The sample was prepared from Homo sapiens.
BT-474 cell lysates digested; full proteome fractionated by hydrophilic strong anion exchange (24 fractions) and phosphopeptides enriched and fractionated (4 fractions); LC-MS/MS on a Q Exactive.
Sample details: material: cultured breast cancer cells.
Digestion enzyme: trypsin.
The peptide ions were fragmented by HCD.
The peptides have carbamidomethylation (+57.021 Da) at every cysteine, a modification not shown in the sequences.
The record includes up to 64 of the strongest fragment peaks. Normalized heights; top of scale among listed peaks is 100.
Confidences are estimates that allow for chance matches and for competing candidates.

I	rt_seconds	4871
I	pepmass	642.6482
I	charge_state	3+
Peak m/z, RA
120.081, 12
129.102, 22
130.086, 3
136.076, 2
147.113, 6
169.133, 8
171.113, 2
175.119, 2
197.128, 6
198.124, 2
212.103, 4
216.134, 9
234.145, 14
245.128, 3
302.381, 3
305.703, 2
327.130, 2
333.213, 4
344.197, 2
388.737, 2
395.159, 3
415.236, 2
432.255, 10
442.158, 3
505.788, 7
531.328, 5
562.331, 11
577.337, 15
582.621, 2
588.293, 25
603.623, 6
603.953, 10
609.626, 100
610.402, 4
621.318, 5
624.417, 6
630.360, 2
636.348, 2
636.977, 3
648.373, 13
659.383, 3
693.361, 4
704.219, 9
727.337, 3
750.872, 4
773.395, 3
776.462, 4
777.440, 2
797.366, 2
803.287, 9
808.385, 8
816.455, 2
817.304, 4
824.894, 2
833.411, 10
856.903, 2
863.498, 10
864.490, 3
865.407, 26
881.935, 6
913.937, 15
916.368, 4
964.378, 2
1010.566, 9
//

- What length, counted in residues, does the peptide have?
  Its length is 17 residues.

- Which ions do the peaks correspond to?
  147.113: y1; 234.145: y2; 333.213: y3; 577.337: y5; 648.373: y6; 776.462: y7; 388.737: y7++; 863.498: y8; 432.255: y8++; 1010.566: y9; 505.788: y9++; 562.331: y10++; 693.361: y12++; 750.872: y13++; 808.385: y14++; 865.407: y15++; 913.937: y16++; 609.626: y16+++; 197.128: b2; 803.287: b7; 916.368: b8; 797.366: b14++; 129.102: y1-H2O; 130.086: y1-NH3; 216.134: y2-H2O; 630.360: y6-H2O; 833.411: y15-CH4SO++; 856.903: y15-NH3++; 881.935: y16-CH4SO++; 169.133: a2; 621.318: prec-CH4SO+++; 636.977: prec-NH3+++; 212.103: PN internal; 245.128: PF internal; 327.130: PND internal; 344.197: PFV internal; 415.236: APFV internal; 442.158: PNDD internal; 704.219: PNDDM[Oxidation]D internal; 120.081: Imm-F

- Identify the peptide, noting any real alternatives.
  1) VPNDDM[Oxidation]DIFSKAPFVSK 0.99